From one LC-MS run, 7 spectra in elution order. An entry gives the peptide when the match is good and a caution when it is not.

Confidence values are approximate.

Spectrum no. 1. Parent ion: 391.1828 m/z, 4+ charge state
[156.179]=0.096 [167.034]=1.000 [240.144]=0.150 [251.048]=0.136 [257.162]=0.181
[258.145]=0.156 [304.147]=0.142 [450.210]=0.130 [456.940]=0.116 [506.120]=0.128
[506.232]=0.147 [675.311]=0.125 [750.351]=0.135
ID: RM(+15.99)EELHSQEMQK (prob. 90%)
PTMs: oxidation on M2 | Cleavages seen: 4 of 11 | Source protein: Splicing factor, proline- and glutamine-rich (Sfpq, Q8VIJ6) | Location: 540-551 | Stretches of unproven order: R1-M2, E3-L5, Q8-K12
Explained peaks:
- b2-CH4SO, 240.144
- y2-H2O, 257.162
- y2-NH3, 258.145
- b2, 304.147
- b7 2+, 450.210
- b5, 675.311
- y6, 750.351

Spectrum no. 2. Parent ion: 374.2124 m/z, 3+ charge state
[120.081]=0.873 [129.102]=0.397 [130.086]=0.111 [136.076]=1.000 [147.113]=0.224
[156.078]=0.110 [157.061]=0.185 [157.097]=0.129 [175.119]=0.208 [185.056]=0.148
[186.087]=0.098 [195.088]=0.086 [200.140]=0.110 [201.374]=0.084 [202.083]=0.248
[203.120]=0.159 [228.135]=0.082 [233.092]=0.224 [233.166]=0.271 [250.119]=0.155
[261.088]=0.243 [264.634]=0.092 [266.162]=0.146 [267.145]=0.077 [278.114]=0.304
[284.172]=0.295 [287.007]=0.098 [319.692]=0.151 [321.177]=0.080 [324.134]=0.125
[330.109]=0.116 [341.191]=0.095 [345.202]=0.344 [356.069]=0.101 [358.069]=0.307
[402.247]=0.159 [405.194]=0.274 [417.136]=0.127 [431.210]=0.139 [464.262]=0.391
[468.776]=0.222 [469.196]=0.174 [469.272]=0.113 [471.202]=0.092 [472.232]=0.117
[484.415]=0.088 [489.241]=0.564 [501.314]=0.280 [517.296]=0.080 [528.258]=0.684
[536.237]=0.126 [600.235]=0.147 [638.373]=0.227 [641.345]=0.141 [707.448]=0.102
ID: SPGQIHVVQR (prob. 90%)
PTMs: none | Cleavages seen: 6 of 9 | Source protein: Phosphatidylinositol 4,5-bisphosphate 3-kinase catalytic subunit gamma isoform (Pik3cg, Q9JHG7) | Location: 131-140 | Stretches of unproven order: G3-I5, V8-Q9
Explained peaks:
- a2, 157.097
- y1, 175.119
- y5 2+, 319.692
- y9 3+, 345.202
- y3, 402.247
- y8 2+, 468.776
- y4, 501.314
- y9 2+, 517.296
- y5, 638.373

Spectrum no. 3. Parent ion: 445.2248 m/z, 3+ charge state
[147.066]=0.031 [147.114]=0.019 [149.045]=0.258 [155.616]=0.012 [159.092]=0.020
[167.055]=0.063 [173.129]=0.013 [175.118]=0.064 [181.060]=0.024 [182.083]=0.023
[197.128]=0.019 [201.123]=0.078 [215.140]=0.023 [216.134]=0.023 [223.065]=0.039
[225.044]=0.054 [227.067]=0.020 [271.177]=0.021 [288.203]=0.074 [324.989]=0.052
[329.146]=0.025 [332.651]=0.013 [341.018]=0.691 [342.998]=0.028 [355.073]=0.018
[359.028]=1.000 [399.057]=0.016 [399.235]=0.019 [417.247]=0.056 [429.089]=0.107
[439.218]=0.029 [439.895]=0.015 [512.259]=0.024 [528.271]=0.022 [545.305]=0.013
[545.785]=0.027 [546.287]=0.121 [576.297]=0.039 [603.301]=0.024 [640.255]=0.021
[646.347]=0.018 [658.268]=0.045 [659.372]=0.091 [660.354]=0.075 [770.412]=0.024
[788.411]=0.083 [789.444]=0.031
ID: QDSSKELEELR (prob. 99%)
PTMs: none | Cleavages seen: 8 of 10 | Source protein: Spliceosome associated factor 3, U4/U6 recycling protein (Sart3, Q9JLI8) | Location: 437-447 | Stretches of unproven order: S3-K5
Explained peaks:
- y1, 175.118
- b2-NH3, 227.067
- y2-NH3, 271.177
- y2, 288.203
- b6-H2O 2+, 329.146
- y3-H2O, 399.235
- y3, 417.247
- prec-H2O 3+, 439.218
- y4-H2O, 528.271
- y9 2+, 545.785
- y4, 546.287
- y10 2+, 603.301
- b6-NH3, 658.268
- y5, 659.372
- y6-H2O, 770.412
- y6, 788.411

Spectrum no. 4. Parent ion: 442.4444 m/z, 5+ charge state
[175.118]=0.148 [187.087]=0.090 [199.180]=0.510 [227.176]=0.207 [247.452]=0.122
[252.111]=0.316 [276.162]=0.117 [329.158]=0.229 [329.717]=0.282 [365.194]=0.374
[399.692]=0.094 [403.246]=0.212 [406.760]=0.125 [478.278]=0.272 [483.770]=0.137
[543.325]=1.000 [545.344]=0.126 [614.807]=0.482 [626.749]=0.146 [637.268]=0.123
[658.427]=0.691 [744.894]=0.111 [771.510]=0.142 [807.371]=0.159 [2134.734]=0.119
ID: NHILLEDAHASTLHLPAVTR (prob. 90%)
PTMs: none | Cleavages seen: 7 of 19 | Source protein: Sialoadhesin (Siglec1, Q62230) | Location: 364-383 | Stretches of unproven order: N1-H2, L5-E6, D7-L15, P16-V18
Explained peaks:
- y1, 175.118
- b2, 252.111
- y2, 276.162
- b3, 365.194
- b4, 478.278
- y5, 543.325
- y14 2+, 744.894

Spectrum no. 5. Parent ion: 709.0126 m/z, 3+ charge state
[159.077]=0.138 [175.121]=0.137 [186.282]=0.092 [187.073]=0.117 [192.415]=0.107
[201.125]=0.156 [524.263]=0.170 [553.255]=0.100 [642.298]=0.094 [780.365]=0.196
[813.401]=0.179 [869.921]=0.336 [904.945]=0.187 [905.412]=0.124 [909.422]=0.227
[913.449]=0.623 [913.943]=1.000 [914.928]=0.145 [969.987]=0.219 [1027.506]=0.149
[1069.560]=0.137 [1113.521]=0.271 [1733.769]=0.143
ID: ADLSNNRLQGFEQQWYR (prob. 99%)
PTMs: none | Cleavages seen: 10 of 16 | Source protein: Beta-glucuronidase (Gusb, P12265) | Location: 49-65 | Stretches of unproven order: N5-Q9, W15-Y16
Explained peaks:
- a2, 159.077
- y1, 175.121
- b2, 187.073
- int(LS), 201.125
- y3, 524.263
- y5, 780.365
- y13 2+, 869.921
- y14-NH3 2+, 904.945
- y6, 909.422
- y14 2+, 913.449
- y14 2+ isotope, 913.943
- y15 2+, 969.987
- y16 2+, 1027.506
- b10, 1069.560
- y8, 1113.521

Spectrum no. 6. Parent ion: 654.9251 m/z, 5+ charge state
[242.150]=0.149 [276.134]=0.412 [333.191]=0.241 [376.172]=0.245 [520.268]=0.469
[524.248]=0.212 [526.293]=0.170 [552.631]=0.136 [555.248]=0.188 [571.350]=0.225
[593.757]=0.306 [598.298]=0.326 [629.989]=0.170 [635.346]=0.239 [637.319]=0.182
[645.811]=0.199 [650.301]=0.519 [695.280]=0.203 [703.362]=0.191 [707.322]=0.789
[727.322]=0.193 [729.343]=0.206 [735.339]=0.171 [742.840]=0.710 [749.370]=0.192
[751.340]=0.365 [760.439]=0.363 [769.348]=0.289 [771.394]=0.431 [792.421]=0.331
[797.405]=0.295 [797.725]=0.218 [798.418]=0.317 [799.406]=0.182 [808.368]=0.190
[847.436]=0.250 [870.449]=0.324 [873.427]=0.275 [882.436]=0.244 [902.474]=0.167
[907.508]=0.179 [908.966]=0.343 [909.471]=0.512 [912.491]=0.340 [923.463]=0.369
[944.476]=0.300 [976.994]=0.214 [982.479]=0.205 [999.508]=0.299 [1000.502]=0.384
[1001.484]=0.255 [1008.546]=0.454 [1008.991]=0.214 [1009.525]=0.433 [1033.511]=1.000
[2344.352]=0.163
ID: SGTIGSHELPGAFEAAGFHLNEHLYSM(+15.99)IIR (prob. 90%)
PTMs: oxidation on M27 | Cleavages seen: 10 of 29 | Source protein: Calpain small subunit 1 (Capns1, O88456) | Location: 186-215 | Stretches of unproven order: S1-S6, H7-E8, P10-F13, G17-F18, H19-L24, S26-R30
Explained peaks:
- int(GAF), 276.134
- b8-H2O 2+, 376.172
- y16 3+, 629.989
- y5, 635.346
- y10-H2O 2+, 637.319
- b8-H2O, 751.340
- b8, 769.348
- y12 2+, 771.394
- y6, 798.418
- y14 2+, 873.427
- b9, 882.436
- y15 2+, 908.966
- y15 2+ isotope, 909.471
- y24 3+, 923.463
- y16 2+, 944.476
- y17-NH3 2+, 1000.502
- y17 2+, 1008.991

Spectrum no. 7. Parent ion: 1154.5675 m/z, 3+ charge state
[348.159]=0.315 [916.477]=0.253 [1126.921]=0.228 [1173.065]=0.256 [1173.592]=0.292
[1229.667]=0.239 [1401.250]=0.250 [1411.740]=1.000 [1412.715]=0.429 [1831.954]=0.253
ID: SM(+15.99)LWQGDGLLPDTAEPHSVPSPTLPSTEDVIR (prob. 60%); something else (prob. 40%)
Explained peaks:
- b3, 348.159
- y8, 916.477
- y13, 1411.740
- y17, 1831.954

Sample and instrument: The sample was taken from Mus musculus. Cleaved with trypsin. Instrument: Orbitrap Exploris 480 (fragmentation by HCD).